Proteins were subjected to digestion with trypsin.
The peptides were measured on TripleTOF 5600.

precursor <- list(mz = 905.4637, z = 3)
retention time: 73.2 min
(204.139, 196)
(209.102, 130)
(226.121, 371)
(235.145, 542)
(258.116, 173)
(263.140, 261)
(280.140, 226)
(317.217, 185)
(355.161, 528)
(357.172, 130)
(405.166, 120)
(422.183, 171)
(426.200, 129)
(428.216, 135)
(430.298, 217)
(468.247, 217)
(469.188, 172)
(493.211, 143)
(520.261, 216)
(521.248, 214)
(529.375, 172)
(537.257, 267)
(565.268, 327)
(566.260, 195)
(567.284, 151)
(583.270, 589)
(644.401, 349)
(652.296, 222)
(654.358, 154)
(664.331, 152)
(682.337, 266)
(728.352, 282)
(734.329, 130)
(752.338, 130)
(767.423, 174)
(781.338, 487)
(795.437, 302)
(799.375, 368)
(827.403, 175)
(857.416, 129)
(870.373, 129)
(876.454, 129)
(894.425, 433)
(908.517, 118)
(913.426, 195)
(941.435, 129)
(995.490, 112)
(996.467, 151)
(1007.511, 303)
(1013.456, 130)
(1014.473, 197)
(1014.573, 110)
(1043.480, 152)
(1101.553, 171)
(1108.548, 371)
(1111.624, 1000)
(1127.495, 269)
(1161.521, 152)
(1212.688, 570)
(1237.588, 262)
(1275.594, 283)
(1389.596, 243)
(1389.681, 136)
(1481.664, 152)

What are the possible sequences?
#1 YVWAAHAGGTFNNITPQEIDVLIGK (prob. 0.99)

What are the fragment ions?
- 1111.624: y10
- 583.270: internal PQEID
- 1212.688: y11
- 235.145: a2
- 355.161: internal PQE
- 799.375: b7
- 644.401: y6
- 1275.594: b12
- 728.352: b6
- 682.337: internal PQEIDV
- 263.140: b2
- 280.140: internal AAH
- 468.247: internal PQEI
- 430.298: y4
- 520.261: b4
- 1014.473: b10
- 913.426: b9
- 317.217: y3
- 529.375: y5
- 996.467: b10-H2O
- 1014.573: y9

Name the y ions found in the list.
y3, y4, y5, y6, y9, y10 and y11.